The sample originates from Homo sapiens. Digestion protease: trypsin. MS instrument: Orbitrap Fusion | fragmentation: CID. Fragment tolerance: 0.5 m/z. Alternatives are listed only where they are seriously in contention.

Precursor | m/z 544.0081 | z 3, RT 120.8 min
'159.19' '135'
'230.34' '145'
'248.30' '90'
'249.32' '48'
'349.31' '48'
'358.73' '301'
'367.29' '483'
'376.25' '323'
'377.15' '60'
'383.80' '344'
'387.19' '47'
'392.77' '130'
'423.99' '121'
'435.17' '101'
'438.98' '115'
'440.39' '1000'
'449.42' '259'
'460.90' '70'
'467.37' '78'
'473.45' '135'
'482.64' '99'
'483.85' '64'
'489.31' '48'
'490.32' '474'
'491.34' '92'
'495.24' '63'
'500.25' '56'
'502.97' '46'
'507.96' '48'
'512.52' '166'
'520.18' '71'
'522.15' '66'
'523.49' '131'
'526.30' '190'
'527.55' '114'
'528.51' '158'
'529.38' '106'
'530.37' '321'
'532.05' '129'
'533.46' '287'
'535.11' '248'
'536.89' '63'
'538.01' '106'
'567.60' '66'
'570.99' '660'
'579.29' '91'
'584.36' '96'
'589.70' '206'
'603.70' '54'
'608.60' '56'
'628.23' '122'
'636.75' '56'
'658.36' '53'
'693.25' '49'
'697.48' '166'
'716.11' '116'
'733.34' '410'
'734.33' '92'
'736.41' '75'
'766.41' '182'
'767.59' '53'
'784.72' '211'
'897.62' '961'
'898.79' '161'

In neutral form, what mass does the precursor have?
M = (m/z − 1.00728) × 3 = 1629.002 Da.

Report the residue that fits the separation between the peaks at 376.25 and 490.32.
Observed 114.07, residue mass 114.04, matched to asparagine (N).

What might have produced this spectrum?
[TMT6plex]-LLQISLWGNK[TMT6plex]
Match probability: 0.99

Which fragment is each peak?
m/z 159.19: imm(W)
m/z 367.29: y4^2
m/z 376.25: y1
m/z 377.15: y1 isotope
m/z 383.80: b5-18^2
m/z 392.77: b5^2
m/z 423.99: y5^2
m/z 440.39: b6-18^2
m/z 449.42: b6^2
m/z 467.37: y6^2
m/z 490.32: y2
m/z 491.34: y2 isotope
m/z 533.46: b7-18^2
m/z 538.01: p-18^3
m/z 570.99: b8^2
m/z 584.36: b3
m/z 697.48: b4
m/z 733.34: y4
m/z 734.33: y4 isotope
m/z 897.62: b6
m/z 898.79: b6 isotope

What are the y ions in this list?
y1, y2, y4, y5 and y6.

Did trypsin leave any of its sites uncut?
Zero missed sites.

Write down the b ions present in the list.
b3, b4, b5, b6 and b8.

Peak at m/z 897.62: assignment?
What appears at m/z 897.62 is b6, namely the first 6 residues (LLQISL), charge 1+.